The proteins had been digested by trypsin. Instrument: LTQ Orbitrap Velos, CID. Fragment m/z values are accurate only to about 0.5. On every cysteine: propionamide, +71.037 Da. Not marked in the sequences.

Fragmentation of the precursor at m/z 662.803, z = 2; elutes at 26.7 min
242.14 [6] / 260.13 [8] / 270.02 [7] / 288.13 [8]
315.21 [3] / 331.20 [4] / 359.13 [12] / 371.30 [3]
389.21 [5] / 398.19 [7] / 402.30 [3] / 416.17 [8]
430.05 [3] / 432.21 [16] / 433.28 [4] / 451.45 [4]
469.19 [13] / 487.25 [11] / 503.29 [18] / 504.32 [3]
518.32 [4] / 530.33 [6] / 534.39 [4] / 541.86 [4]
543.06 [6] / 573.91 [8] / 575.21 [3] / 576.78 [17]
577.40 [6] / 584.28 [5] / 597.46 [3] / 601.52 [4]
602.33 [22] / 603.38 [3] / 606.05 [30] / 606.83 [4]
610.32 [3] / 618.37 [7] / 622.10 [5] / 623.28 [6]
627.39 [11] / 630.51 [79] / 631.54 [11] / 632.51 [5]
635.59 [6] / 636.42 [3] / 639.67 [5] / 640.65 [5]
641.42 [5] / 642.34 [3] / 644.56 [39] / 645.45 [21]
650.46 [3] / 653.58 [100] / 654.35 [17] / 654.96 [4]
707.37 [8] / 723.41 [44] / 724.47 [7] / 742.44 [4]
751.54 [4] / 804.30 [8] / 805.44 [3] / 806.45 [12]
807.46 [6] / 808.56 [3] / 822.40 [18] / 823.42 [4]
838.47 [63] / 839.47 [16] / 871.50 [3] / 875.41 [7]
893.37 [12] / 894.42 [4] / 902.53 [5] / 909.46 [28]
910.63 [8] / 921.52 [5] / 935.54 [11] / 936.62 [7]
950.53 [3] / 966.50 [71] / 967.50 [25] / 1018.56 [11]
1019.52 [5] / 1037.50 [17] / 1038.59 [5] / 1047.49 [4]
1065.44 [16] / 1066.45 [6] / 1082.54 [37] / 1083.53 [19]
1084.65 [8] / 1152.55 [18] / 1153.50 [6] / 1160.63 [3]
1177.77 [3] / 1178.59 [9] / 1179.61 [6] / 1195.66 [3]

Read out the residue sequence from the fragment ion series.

The precursor ion at m/z 662.803 carries charge 2+, so its neutral mass is 1323.591 Da.

Take water plus a proton (19.018) as the start and read the y series from the C-terminus:
y ion 432.21: +413.19 = residues left unassigned
y ion 503.29: +71.08 = A
y ion 723.41: +220.12 = a gap consistent with G + Y
y ion 838.47: +115.06 = D
y ion 909.46: +70.99 = A
y ion 966.50: +57.04 = G
y ion 1037.50: +71.00 = A
y ion 1152.55: +115.05 = D
What is left from the last y ion to MH+: 172.05 = a gap consistent with A + T, or D + G

b series | from N-terminus | start H+ (1.007):
b ion 288.13: +287.12 = a gap consistent with C(+71.04) + L/I, or M + R, or T + W
b ion 359.13: +71.00 = A
b ion 416.17: +57.04 = G
b ion 487.25: +71.08 = A
b ion 602.33: +115.08 = D
b ion 822.40: +220.07 = a gap consistent with G + Y
b ion 893.37: +70.97 = A
b ion 950.53: +57.16 = G
b ion 1065.44: +114.91 = D
b ion 1178.59: +113.15 = L/I
Beyond the last b ion, up to the whole peptide (MH+, less water): 128.00 = K/Q

Putting the steps together: [172.05 Da]DAGAD[220.07 Da]AGDL(K/Q). This is not a full sequence. Leu and Ile weigh the same, so both are written L.

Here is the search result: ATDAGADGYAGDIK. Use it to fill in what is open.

172.05: AT, 172.085 by calculation
220.07: GY, 220.085 by calculation
Its calculated mass is 1323.594 Da, and the precursor gives 1323.591.

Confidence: confident
Labelled peaks: 260.13 is a3, 288.13 is b3, 331.20 is a4, 359.13 is b4, 398.19 is b5-H2O, 416.17 is b5, 432.21 is y4, 433.28 is y4 13C, 469.19 is b6-H2O, 487.25 is b6, 503.29 is y5, 504.32 is y5 13C, 576.78 is y12^2, 584.28 is b7-H2O, 602.33 is b7, 603.38 is b7 13C, 627.39 is y13^2, 653.58 is parent-H2O^2, 723.41 is y7, 724.47 is y7 13C, 804.30 is b9-H2O, 805.44 is b9-H2O 13C, 822.40 is b9, 823.42 is b9 13C, 838.47 is y8, 839.47 is y8 13C, 875.41 is b10-H2O, 893.37 is b10, 894.42 is b10 13C, 909.46 is y9, 910.63 is y9 13C, 950.53 is b11, 966.50 is y10, 967.50 is y10 13C, 1037.50 is y11, 1038.59 is y11 13C, 1047.49 is b12-H2O, 1065.44 is b12, 1066.45 is b12 13C, 1152.55 is y12, 1153.50 is y12 13C, 1178.59 is b13, 1179.61 is b13 13C